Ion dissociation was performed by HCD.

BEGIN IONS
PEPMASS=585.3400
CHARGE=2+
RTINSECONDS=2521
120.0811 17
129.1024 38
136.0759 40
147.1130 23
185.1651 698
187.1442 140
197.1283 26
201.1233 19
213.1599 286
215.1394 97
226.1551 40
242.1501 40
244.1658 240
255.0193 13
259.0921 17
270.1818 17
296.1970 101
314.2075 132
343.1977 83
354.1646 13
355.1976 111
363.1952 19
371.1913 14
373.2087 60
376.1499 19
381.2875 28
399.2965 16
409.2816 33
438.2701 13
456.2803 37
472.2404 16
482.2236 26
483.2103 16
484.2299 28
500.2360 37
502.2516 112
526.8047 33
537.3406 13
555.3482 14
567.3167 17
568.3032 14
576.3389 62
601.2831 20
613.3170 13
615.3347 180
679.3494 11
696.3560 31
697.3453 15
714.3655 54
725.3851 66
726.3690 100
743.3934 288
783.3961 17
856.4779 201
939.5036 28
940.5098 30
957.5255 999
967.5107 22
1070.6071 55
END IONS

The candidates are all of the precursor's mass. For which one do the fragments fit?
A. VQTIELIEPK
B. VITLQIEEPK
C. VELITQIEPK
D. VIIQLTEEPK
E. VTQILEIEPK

VITLQIEEPK, candidate B.

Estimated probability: 90%
Fragment assignments: 147.1130 [y1], 244.1658 [y2], 373.2087 [y3], 502.2516 [y4], 615.3347 [y5], 743.3934 [y6], 856.4779 [y7], 957.5255 [y8], 1070.6071 [y9], 213.1599 [b2], 314.2075 [b3], 555.3482 [b5], 129.1024 [y1-H2O], 226.1551 [y2-H2O], 355.1976 [y3-H2O], 725.3851 [y6-H2O], 726.3690 [y6-NH3], 363.1952 [y6-H2O^2], 526.8047 [y9-H2O^2], 296.1970 [b3-H2O], 409.2816 [b4-H2O], 537.3406 [b5-H2O], 185.1651 [a2], 576.3389 [precursor-H2O^2], 187.1442 [internal IT-CO], 197.1283 [internal IT-H2O], 215.1394 [internal IT], 242.1501 [internal LQ], 259.0921 [internal EE], 343.1977 [internal TLQ], 371.1913 [internal QIE], 456.2803 [internal ITLQ], 500.2360 [internal QIEE]